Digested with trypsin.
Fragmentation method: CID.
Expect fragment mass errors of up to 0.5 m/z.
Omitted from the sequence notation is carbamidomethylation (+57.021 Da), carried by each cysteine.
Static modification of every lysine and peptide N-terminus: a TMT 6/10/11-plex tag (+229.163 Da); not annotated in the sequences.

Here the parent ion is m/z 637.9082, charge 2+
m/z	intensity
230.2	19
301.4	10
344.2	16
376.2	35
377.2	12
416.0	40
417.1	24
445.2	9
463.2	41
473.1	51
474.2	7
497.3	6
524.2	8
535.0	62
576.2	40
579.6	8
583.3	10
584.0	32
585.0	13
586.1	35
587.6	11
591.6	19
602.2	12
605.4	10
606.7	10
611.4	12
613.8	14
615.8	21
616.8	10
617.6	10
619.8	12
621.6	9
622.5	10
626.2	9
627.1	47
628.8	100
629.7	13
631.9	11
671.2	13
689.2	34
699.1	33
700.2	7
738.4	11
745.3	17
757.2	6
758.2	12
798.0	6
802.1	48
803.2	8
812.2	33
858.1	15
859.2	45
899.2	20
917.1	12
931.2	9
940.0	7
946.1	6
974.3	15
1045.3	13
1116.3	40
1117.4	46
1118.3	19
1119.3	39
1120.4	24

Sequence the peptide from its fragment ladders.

A precursor at m/z 637.9082 with charge 2+ means a neutral mass of 1273.802 Da.

y series, C-terminal residue first, counted from water plus a proton (19.018):
y1 376.2: +357.2 = K(+229.16)
y2 463.2: +87.0 = S
y3 576.2: +113.0 = L/I
y4 689.2: +113.0 = L/I
y5 802.1: +112.9 = L/I
y6 931.2: +129.1 = E
From the last y ion to the whole peptide (MH+): 343.6 = N with the terminal +229.16

Reading the b ions from the N-terminus, with a proton (1.007) as the start:
b1 344.2: +343.2 = N with the terminal +229.16
b2 473.1: +128.9 = E
b3 586.1: +113.0 = L/I
b4 699.1: +113.0 = L/I
b5 812.2: +113.1 = L/I
b6 899.2: +87.0 = S
From the end of the b ladder to the whole peptide (MH+, less water): 357.6 = K(+229.16)

Result: NELLLSK, 1273.801 Da (calculated). Note that the steps do not separate L from I.

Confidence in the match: very strong, 98%
Peak identities:
376.2  y1 +K
463.2  y2 +S
576.2  y3 +L
689.2  y4 +L
802.1  y5 +L
931.2  y6 +E
344.2  b1 +N
473.1  b2 +E
586.1  b3 +L
699.1  b4 +L
812.2  b5 +L
899.2  b6 +S
445.2  a2 or y2-H2O
671.2  y4-H2O or a4
628.8  p-H2O²⁺
377.2  y1 M+1
474.2  b2 M+1
700.2  b4 M+1
803.2  y5 M+1